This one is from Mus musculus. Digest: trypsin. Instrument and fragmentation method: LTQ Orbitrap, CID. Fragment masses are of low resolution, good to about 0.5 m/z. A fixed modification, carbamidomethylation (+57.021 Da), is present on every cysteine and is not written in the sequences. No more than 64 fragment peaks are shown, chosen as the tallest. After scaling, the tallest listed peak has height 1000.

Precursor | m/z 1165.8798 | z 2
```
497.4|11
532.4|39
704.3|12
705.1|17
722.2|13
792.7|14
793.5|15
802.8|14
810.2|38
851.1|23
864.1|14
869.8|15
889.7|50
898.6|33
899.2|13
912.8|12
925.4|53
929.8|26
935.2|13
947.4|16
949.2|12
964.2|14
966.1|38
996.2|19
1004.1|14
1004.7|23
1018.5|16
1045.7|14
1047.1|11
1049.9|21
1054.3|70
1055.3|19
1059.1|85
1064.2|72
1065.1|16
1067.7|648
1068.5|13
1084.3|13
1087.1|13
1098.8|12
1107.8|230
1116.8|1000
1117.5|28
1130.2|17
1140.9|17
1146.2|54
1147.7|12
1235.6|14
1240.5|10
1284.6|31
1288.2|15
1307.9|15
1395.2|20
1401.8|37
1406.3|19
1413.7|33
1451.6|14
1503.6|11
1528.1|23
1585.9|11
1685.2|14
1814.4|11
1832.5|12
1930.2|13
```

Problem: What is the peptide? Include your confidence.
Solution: [Gln->pyro-Glu]-QIDS[Phospho]S[Phospho]EDEDDEDYDNDKR
Posterior probability: 99%

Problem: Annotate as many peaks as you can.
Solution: y4 at 532.4; b6-H3PO4 at 705.1; y6 at 810.2; y7 at 925.4; b8-H3PO4 at 949.2; y16-H3PO4 2+ at 1004.7; y8 at 1054.3; y8 isotope at 1055.3; b9-H3PO4 at 1064.2; b9-H3PO4 isotope at 1065.1; p-H3PO4 2+ at 1116.8; y10 at 1284.6; y11 at 1413.7

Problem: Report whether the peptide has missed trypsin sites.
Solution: Total missed: 1 (after K17).